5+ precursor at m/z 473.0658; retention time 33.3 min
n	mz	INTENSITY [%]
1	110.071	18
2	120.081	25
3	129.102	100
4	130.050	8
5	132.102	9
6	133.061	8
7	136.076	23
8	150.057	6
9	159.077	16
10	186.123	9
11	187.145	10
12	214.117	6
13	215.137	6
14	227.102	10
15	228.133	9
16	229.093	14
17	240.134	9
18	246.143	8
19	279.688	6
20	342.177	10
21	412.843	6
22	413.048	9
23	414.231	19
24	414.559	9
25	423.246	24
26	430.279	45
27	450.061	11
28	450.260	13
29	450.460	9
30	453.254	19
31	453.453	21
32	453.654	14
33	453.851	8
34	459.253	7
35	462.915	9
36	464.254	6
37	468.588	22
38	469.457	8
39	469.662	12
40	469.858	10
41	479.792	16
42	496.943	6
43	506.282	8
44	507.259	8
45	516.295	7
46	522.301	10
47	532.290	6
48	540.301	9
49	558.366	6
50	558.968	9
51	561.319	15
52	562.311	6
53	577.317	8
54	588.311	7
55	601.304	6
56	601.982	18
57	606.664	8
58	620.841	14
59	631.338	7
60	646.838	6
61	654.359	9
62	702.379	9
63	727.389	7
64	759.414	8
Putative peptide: DADERARAKVKYLTGEKGVRV
Confidence: fairly high
PTMs: none
Formula: C101H173N33O32
Intensity explained: 39%
Cleavages seen: 8 of 20
Protein match: Egl nine homolog 1 (EGLN1, Q9GZT9)
Location: 392-412
Protein's organism: Homo sapiens
Interpreted peaks: 430.279 y4+; 423.246 y8++; 136.076 Y immonium; 468.588 b12+++; 414.231 b11+++; 601.982 b16+++; 159.077 a2+; 479.792 y9++; 561.319 y10++; 620.841 b11++; 450.260 y20^5 isotope; 469.662 parent-NH3^5; 450.061 y20^5; 558.968 b15+++; 450.460 y20^5 2nd isotope; 702.379 b12++; 506.282 b13+++; 469.457 parent-H2O^5; 507.259 b9++; 279.688 y5++; 558.366 y5+

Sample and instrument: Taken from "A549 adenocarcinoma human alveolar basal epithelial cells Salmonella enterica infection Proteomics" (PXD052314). Organisms in this study: Escherichia coli and Homo sapiens. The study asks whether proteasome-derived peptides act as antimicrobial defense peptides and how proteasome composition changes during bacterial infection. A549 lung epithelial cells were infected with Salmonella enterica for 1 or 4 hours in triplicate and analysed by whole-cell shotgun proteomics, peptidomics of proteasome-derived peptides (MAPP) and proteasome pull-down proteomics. Sample details: strain: A549; material: cells. Which protease was used? None; the peptides were measured undigested. For these measurements the instrument was Orbitrap Exploris 480 and fragmentation was done by HCD.